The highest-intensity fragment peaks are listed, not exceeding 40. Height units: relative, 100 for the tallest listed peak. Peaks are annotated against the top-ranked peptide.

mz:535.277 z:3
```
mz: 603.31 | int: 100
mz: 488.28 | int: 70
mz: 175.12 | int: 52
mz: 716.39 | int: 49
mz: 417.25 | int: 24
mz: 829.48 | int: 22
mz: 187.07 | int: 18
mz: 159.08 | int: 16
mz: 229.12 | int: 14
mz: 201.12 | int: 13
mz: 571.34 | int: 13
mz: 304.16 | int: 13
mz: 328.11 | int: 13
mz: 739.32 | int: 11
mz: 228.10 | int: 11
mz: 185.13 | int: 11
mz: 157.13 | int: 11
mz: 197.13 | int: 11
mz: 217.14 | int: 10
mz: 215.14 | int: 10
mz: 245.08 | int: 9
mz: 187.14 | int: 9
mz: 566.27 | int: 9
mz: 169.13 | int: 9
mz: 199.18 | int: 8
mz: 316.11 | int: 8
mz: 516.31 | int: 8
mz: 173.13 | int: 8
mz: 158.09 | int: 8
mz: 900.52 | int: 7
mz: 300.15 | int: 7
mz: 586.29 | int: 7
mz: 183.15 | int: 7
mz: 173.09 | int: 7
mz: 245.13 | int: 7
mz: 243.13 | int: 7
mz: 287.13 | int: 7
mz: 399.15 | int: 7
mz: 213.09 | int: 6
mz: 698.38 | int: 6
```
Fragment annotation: 175.12 y1 | 304.16 y2 | 417.25 y3 | 488.28 y4 | 603.31 y5 | 716.39 y6 | 829.48 y7 | 900.52 y8 | 158.09 y1-NH3 | 287.13 y2-NH3 | 586.29 y5-NH3 | 698.38 y6-H2O | 228.10 b3-H2O | 157.13 int(AL-CO) | 159.08 int(DA-CO) | 173.09 int(TA) | 185.13 int(AL) | 187.07 int(DA) | 187.14 int(TI-CO) | 197.13 int(TI-H2O) | 201.12 int(ID-CO) | 215.14 int(TI) | 229.12 int(ID) | 243.13 int(LE) | 245.08 int(DE) | 300.15 int(LDA)
Top candidate: GSTIDETALLDALER (0.99)
Elemental formula: C67H114N18O27 | Calculated monoisotopic mass: 1602.8101 Da | Share of listed intensity explained: 81% | Bonds covered: 8 of 14 | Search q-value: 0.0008 | Protein: D-isomer specific 2-hydroxyacid dehydrogenase family protein (SPO2422, Q5LQR6) | Location: 231-245

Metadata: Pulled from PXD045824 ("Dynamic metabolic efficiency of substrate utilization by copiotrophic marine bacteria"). The study's record names Alteromonas macleodii and Ruegeria pomeroyi DSS-3. Recorded for this sample: strain: DSS-3; material: cells; medium: glucose + acetate. The protease here was trypsin. Instrument of acquisition: Orbitrap Fusion.